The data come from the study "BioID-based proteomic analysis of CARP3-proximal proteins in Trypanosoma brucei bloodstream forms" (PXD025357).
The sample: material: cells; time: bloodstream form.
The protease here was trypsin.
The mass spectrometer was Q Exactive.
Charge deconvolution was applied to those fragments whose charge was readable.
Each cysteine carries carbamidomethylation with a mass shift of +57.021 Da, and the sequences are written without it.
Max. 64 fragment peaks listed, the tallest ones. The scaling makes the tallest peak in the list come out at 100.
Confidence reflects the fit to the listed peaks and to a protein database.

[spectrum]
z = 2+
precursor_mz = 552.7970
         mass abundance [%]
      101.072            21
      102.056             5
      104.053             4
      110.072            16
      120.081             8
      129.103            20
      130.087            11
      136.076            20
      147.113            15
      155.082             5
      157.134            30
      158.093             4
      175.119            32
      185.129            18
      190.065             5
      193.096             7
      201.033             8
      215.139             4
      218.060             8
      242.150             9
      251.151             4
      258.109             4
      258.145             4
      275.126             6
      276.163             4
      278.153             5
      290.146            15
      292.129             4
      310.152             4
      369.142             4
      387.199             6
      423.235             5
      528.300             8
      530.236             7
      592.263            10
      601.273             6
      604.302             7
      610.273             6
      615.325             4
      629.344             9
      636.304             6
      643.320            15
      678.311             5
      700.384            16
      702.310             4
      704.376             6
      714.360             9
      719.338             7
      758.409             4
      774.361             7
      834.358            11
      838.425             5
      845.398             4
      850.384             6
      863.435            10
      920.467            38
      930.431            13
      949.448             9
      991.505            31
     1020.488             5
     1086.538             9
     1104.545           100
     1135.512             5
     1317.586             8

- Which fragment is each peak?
  y1 = 147.113; y2 = 278.153; y4 = 528.300; y5 = 629.344; y6 = 700.384; y8 = 920.467; y9 = 991.505; b2 = 185.129; b3 = 242.150; b7 = 714.360; y1-H2O = 129.103; y1-NH3 = 130.087; b4-H2O = 387.199; a2 = 157.134; internal AGY = 292.129; internal ATH = 310.152; internal ATHI = 423.235; imm. M = 104.053; imm. H = 110.072; imm. Y = 136.076

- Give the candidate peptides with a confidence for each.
  IAGYATHIMK
Posterior probability: 99%

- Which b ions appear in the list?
  b2, b3 and b7.

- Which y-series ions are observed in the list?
  y1, y2, y4, y5, y6, y8 and y9.